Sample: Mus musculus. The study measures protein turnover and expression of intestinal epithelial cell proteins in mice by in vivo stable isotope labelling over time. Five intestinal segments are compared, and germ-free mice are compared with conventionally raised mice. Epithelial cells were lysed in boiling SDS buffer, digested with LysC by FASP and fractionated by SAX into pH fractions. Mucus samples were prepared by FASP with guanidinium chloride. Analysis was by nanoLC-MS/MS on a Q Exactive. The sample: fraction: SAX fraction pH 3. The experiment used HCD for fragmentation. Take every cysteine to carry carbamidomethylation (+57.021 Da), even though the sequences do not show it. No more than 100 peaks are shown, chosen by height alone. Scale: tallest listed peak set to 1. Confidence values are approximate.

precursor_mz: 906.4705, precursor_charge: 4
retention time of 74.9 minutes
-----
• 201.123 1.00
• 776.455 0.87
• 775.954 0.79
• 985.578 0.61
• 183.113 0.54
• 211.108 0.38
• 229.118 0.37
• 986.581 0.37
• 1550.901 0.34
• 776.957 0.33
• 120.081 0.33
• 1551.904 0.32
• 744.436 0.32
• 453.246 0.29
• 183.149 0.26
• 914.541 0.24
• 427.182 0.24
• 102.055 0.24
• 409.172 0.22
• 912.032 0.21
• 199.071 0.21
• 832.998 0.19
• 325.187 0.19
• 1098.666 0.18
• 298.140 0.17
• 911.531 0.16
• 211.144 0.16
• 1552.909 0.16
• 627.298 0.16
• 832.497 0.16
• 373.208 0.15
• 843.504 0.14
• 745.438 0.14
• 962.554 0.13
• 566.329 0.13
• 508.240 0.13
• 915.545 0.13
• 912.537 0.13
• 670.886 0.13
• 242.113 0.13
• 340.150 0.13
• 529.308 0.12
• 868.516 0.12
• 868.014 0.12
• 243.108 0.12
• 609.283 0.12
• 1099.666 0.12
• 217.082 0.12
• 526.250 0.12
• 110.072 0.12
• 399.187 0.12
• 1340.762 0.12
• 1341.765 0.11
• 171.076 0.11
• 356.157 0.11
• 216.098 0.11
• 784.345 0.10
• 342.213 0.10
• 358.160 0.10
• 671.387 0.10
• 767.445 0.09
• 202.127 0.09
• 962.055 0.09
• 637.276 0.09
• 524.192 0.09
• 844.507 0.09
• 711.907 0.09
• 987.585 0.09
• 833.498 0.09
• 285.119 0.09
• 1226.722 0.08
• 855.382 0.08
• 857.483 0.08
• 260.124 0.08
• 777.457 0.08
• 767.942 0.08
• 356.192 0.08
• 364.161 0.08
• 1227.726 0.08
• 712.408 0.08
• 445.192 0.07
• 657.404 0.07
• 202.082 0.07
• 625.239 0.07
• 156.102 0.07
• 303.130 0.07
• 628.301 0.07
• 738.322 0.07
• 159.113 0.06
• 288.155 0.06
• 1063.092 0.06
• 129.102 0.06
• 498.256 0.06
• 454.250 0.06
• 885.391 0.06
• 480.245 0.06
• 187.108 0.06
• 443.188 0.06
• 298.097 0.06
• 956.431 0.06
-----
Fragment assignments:
| m/z | ion |
|---|---|
| 373.208 | y3 |
| 187.108 | y3(2+) |
| 529.308 | y4 |
| 657.404 | y5 |
| 744.436 | y6 |
| 843.504 | y7 |
| 914.541 | y8 |
| 985.578 | y9 |
| 1098.666 | y10 |
| 1226.722 | y11 |
| 1340.762 | y12 |
| 670.886 | y12(2+) |
| 1550.901 | y14 |
| 775.954 | y14(2+) |
| 832.497 | y15(2+) |
| 868.014 | y16(2+) |
| 911.531 | y17(2+) |
| 962.055 | y18(2+) |
| 229.118 | b2 |
| 358.160 | b3 |
| 445.192 | b4 |
| 129.102 | y1-H2O |
| 767.445 | y14-NH3(2+) |
| 211.108 | b2-H2O |
| 340.150 | b3-H2O |
| 427.182 | b4-H2O |
| 526.250 | b5-H2O |
| 627.298 | b6-H2O |
| 102.055 | a1 |
| 201.123 | a2 |
| 183.149 | internal LP-CO |
| 199.071 | internal ES-H2O |
| 202.082 | internal SN |
| 211.144 | internal LP |
| 216.098 | internal NT |
| 217.082 | internal ES |
| 242.113 | internal TSA-H2O |
| 243.108 | internal NQ |
| 260.124 | internal TSA |
| 285.119 | internal SNT-H2O |
| 288.155 | internal SVT |
| 298.097 | internal HC |
| 303.130 | internal SNT |
| 325.187 | internal PIN |
| 356.192 | internal INQ |
| 364.161 | internal PEH |
| 453.246 | internal PINQ |
| 524.192 | internal PEHC |
| 566.329 | internal PINQI |
| 637.276 | internal PEHCI |
| 784.345 | internal PEHCIF |
| 110.072 | immonium H |
| 120.081 | immonium F |
| 202.127 | a2 iso1 |
| 454.250 | internal PINQ iso1 |
| 628.301 | b6-H2O iso1 |
| 671.387 | y12(2+) iso1 |
| 745.438 | y6 iso1 |
| 767.942 | y14-NH3(2+) iso1 |
| 776.455 | y14(2+) iso1 |
| 776.957 | y14(2+) iso2 |
| 777.457 | y14(2+) iso3 |
| 832.998 | y15(2+) iso1 |
| 833.498 | y15(2+) iso2 |
| 844.507 | y7 iso1 |
| 868.516 | y16(2+) iso1 |
| 912.032 | y17(2+) iso1 |
| 912.537 | y17(2+) iso2 |
| 915.545 | y8 iso1 |
| 962.554 | y18(2+) iso1 |
| 986.581 | y9 iso1 |
| 987.585 | y9 iso2 |
| 1099.666 | y10 iso1 |
| 1227.726 | y11 iso1 |
| 1341.765 | y12 iso1 |
| 1551.904 | y14 iso1 |
| 1552.909 | y14 iso2 |
Proposed sequence: EVESVTPEHCIFASNTSALPINQIAAVSKRPEK [near certain, 99%]
Theoretical neutral mass: 3621.8461 Da
Matched intensity: 84%
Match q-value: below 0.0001
Protein: Trifunctional enzyme subunit alpha, mitochondrial (Hadha, Q8BMS1)
Protein positions: 461-493
Organism: Mus musculus
Precursor neutral mass: 3621.853 Da